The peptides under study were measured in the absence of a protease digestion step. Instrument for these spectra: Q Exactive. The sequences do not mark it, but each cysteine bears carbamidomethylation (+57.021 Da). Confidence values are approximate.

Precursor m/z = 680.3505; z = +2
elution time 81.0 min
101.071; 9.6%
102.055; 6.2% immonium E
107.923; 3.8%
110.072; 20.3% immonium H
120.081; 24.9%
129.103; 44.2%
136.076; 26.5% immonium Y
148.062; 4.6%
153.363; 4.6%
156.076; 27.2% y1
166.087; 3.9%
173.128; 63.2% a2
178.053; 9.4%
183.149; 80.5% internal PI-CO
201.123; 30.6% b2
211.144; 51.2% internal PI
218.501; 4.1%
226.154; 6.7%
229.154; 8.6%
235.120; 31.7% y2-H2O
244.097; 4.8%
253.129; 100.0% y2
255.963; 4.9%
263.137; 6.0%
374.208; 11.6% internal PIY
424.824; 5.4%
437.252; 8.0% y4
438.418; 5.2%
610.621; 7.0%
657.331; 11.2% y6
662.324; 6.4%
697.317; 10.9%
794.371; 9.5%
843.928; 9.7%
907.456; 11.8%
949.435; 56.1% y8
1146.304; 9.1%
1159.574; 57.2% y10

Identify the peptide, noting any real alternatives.
TVPIYEGYALPH
Confidence in the match: high

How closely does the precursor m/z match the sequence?
The error is -0.4 ppm relative to the theoretical m/z of 680.3508.